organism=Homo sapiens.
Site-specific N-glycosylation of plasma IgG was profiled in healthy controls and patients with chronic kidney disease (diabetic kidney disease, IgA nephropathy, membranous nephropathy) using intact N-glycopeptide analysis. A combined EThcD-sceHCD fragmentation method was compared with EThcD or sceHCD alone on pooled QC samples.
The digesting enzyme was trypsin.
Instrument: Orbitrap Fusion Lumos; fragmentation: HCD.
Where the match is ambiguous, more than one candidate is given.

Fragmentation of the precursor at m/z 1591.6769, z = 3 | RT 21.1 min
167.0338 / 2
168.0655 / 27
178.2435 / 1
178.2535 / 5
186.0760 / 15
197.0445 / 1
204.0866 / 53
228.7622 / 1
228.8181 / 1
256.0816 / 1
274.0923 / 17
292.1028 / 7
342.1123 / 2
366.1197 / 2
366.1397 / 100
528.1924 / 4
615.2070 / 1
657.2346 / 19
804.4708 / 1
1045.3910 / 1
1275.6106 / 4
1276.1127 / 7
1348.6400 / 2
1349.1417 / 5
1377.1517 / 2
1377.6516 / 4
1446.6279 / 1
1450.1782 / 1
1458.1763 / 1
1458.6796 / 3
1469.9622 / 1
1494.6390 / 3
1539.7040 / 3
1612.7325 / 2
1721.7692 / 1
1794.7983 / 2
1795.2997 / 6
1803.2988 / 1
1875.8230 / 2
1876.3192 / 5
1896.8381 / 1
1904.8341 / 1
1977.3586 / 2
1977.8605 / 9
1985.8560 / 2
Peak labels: no ion series assigned
Likeliest peptide: no confident match